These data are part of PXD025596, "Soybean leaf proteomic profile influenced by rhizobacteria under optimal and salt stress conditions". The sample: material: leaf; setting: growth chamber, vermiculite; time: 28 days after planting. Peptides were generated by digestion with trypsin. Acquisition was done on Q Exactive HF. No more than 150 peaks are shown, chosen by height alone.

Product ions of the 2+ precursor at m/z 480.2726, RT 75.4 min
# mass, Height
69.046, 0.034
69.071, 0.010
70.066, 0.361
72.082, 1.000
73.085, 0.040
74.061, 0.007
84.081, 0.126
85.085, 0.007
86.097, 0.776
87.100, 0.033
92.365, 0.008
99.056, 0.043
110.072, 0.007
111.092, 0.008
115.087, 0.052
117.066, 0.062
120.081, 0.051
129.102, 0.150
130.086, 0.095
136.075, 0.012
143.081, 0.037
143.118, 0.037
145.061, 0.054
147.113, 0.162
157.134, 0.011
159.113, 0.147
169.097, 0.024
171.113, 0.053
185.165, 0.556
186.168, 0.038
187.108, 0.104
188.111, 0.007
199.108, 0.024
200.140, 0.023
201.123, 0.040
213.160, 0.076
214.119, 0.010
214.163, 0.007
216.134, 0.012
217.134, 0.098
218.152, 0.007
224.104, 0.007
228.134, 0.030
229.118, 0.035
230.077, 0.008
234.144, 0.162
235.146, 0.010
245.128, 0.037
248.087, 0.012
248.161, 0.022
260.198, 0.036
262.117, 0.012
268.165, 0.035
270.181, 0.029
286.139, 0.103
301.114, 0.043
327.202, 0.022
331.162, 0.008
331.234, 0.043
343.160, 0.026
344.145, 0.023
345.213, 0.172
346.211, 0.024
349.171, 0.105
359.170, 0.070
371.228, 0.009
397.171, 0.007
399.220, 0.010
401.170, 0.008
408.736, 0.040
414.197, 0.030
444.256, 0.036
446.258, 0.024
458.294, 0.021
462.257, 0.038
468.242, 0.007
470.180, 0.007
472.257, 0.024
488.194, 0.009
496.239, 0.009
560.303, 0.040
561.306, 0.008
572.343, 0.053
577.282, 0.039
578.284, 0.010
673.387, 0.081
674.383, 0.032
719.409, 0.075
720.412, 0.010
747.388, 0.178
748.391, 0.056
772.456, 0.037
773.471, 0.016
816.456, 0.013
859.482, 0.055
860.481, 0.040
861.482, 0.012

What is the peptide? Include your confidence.
VIGIDIDSK (0.99)

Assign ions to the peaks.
[(72.082, "Imm-V"), (73.085, "Imm-V 13C"), (84.081, "Imm-K-NH3"), (85.085, "Imm-K-NH3 13C"), (86.097, "Imm-L/I"), (87.100, "Imm-L/I 13C"), (129.102, "y1-H2O"), (130.086, "y1-NH3"), (143.118, "internal-IG-CO"), (147.113, "y1"), (171.113, "internal-IG"), (185.165, "a2"), (186.168, "a2 13C"), (201.123, "internal-ID-CO"), (213.160, "b2"), (214.163, "b2 13C"), (216.134, "y2-H2O"), (229.118, "internal-ID"), (234.144, "y2"), (235.146, "y2 13C"), (270.181, "b3"), (286.139, "internal-GID"), (331.162, "y3-H2O"), (344.145, "internal-DID"), (349.171, "y3"), (399.220, "internal-IGID"), (462.257, "y4"), (577.282, "y5"), (578.284, "y5 13C"), (747.388, "y7"), (748.391, "y7 13C")]